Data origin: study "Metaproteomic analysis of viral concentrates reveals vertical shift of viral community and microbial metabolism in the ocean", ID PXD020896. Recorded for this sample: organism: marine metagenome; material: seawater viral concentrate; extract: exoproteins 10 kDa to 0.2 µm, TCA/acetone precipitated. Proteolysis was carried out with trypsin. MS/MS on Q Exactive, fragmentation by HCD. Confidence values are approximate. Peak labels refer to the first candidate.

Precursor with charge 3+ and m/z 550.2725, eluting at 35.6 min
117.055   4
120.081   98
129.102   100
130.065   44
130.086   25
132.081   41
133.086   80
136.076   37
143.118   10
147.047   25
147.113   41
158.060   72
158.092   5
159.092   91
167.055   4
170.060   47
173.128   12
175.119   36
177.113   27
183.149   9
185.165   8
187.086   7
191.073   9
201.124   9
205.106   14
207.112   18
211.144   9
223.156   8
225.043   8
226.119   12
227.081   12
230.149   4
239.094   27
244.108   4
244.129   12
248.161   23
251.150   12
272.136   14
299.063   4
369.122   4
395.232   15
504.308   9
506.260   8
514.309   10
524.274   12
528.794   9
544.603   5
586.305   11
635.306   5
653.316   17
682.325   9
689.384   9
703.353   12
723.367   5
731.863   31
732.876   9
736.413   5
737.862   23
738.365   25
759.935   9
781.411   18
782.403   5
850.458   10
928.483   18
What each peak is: 129.102 (y1-H2O), 120.081 (imm(F)), 159.092 (imm(W)), 147.113 (y1), 731.863 (y12++), 130.086 (y1-NH3), 248.161 (y2), 928.483 (y7), 781.411 (y6), 653.316 (y5), 395.232 (y3), 524.274 (y4), 703.353 (y11++), 586.305 (y9++), 528.794 (y8++), 506.260 (y4-H2O), 635.306 (y5-H2O), 544.603 (precursor-NH3+++), 230.149 (y2-H2O), 244.108 (b2)
Top candidate: WGSFDKFKEEFTK
Confidence: almost certain, 99%
Mods: none; Monoisotopic mass: 1647.7933 Da; Error: +1.4 ppm; Cleavages seen: 11 of 12; Measured neutral mass: 1647.796 Da; Stretches of unproven order: S3-F4